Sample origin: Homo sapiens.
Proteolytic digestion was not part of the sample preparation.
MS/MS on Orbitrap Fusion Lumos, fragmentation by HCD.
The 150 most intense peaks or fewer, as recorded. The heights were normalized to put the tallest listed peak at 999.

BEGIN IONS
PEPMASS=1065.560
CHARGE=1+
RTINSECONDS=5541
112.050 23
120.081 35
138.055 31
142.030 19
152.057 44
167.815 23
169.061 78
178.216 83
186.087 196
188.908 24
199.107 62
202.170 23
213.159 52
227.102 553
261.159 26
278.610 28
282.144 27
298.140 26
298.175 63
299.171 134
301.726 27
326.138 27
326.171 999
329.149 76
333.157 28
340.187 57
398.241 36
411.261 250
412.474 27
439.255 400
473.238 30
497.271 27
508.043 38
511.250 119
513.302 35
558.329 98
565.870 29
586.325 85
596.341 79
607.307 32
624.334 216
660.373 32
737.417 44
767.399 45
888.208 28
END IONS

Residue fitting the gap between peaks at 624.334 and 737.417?
Spacing 113.083 -> leucine or isoleucine (L/I), residue mass 113.084.

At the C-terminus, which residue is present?
That is tyrosine (Y).

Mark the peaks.
329.149 y2 +FY, 767.399 y6, 186.087 b2 +GQ, 299.171 b3 +I, 624.334 b6 +PEV, 737.417 b7 +I, 607.307 b6-NH3, 596.341 a6, 120.081 imm. F

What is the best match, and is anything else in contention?
GQIPEVIFY
Certainty: very high

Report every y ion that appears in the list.
y2 and y6.

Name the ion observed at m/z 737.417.
The peak at m/z 737.417 is b7: the first 7 residues (GQIPEVI), charge 1+.